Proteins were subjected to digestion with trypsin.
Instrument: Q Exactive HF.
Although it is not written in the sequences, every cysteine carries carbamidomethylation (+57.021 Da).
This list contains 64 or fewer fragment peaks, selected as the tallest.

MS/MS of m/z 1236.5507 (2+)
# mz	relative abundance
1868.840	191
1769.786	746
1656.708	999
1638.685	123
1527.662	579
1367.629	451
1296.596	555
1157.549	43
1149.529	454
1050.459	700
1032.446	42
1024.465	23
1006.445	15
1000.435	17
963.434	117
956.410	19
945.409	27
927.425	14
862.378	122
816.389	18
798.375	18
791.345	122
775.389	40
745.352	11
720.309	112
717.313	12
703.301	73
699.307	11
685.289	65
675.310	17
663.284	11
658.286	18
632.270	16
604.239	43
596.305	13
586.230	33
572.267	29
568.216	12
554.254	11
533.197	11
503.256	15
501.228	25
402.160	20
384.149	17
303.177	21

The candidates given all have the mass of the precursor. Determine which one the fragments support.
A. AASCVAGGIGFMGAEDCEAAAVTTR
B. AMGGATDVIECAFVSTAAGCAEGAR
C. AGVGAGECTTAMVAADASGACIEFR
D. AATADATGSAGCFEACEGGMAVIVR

Answer: B

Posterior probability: 99%
Peaks accounted for:
303.177 → y3
503.256 → y5
663.284 → y6
720.309 → y7
791.345 → y8
862.378 → y9
963.434 → y10
1050.459 → y11
1149.529 → y12
1296.596 → y13
1367.629 → y14
1527.662 → y15
1656.708 → y16
1769.786 → y17
1868.840 → y18
604.239 → b7
703.301 → b8
816.389 → b9
945.409 → y10-H2O
1032.446 → y11-H2O
675.310 → y14-H2O++
1638.685 → y16-H2O
586.230 → b7-H2O
685.289 → b8-H2O
798.375 → b9-H2O
927.425 → b10-H2O